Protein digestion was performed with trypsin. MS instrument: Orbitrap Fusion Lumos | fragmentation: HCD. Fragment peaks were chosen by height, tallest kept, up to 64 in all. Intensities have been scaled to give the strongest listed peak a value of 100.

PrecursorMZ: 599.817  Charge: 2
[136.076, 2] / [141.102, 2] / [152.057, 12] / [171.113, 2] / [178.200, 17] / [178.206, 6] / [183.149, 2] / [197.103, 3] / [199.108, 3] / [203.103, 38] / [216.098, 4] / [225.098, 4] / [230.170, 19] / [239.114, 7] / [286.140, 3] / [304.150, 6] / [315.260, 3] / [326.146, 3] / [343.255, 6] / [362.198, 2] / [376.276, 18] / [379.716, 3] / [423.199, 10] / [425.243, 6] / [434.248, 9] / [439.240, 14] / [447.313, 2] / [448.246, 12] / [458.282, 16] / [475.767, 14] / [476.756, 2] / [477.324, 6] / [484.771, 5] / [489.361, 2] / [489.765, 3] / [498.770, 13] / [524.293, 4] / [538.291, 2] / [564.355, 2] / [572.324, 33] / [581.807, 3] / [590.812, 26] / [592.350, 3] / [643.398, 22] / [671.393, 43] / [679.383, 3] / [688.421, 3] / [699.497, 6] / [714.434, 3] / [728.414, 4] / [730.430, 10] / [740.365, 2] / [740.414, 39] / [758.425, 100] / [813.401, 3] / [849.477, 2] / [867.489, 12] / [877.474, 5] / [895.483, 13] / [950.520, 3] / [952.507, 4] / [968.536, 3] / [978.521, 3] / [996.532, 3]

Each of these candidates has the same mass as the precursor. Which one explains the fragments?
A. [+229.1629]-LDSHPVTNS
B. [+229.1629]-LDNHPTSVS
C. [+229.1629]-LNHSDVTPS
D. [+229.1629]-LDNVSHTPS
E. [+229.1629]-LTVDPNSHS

Select D ([+229.1629]-LDNVSHTPS).

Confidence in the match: 0.99
Peak labels: 203.103 y2 +PS | 304.150 y3 +T | 343.255 b1 +[+229.1629]-L | 458.282 b2 +D | 572.324 b3 +N | 671.393 b4 +V | 758.425 b5 +S | 895.483 b6 +H | 448.246 b6++ | 996.532 b7 +T | 498.770 b7++ | 286.140 y3-H2O | 423.199 y4-H2O | 740.414 b5-H2O | 877.474 b6-H2O | 439.240 b6-H2O++ | 978.521 b7-H2O | 489.765 b7-H2O++ | 538.291 b8-H2O++ | 315.260 a1 | 643.398 a4 | 730.430 a5 | 867.489 a6 | 968.536 a7 | 590.812 p-H2O++ | 171.113 internal TP-CO | 197.103 internal SH-CO | 199.108 internal TP | 225.098 internal SH | 239.114 internal HT | 326.146 internal SHT | 230.170 tag ion